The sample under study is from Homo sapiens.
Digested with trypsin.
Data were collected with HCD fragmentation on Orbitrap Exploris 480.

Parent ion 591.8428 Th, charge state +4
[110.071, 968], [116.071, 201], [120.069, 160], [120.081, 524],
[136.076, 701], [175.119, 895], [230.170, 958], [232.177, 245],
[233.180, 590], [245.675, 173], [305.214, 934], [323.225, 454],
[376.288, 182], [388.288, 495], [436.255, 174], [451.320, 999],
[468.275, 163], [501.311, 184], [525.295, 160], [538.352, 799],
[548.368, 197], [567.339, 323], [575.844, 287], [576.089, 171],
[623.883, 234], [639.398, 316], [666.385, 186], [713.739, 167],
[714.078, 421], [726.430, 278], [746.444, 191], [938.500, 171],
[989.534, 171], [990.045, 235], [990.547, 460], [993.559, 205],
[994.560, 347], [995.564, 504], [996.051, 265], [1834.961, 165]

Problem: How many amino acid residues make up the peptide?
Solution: Peptide length = 13 residues.

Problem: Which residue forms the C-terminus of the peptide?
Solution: Lysine, K.

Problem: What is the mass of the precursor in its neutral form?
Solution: The value is 2363.342 Da, the product of (m/z − 1.00728) and 4.

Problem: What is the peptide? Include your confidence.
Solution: (+304.21)-GRPCK(+304.21)IVEM(+15.99)STSK(+304.21)
Certainty: 0.99

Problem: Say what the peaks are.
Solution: 305.214 intact tag; 451.320 y1; 501.311 b2-NH3; 538.352 y2; 567.339 b5-NH3^2; 575.844 p-CH4SO^4; 623.883 b6-NH3^2; 639.398 y3; 726.430 y4; 746.444 b8^2; 993.559 y12-NH3^2

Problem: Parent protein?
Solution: Eukaryotic translation initiation factor 5A-1 (EIF5A, P63241), residues 35 to 47; the same sequence is also encoded elsewhere (other genes: 1).